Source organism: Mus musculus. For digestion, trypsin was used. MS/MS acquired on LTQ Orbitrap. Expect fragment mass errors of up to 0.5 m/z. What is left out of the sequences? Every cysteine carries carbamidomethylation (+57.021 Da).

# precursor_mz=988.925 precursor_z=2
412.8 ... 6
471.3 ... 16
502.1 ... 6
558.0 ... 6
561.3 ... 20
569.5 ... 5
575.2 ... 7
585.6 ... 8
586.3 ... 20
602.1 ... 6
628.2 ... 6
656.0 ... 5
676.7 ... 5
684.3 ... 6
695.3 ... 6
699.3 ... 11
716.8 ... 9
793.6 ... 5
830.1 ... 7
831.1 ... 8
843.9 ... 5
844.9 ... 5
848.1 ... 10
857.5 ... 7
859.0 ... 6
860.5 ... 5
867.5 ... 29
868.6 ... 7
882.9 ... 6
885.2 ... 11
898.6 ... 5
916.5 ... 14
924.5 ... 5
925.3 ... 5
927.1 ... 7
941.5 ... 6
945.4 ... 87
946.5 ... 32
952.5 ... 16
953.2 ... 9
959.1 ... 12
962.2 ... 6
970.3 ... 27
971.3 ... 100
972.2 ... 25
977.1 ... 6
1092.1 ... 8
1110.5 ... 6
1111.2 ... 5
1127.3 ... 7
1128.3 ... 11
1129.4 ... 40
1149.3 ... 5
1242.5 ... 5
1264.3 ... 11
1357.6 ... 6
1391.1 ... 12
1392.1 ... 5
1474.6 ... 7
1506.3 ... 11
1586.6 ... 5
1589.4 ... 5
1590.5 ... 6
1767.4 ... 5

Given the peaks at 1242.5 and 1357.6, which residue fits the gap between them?
The residue mass of aspartate (D) is 115.0, which matches the gap of 115.1.

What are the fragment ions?
471.3 y4; 586.3 y5; 602.1 b5-18; 699.3 y6; 830.1 b7-18; 848.1 b7; 885.2 y8; 924.5 y16^2+; 959.1 b8-18; 977.1 b8; 1092.1 b9; 1111.2 y10-18; 1129.4 y10; 1242.5 y11; 1357.6 y12; 1506.3 b13; 1589.4 b14-18; 1767.4 b15

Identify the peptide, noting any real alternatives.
{"EIFDDDLEDDALDTCGK[Label:13C(6)]": "99%"}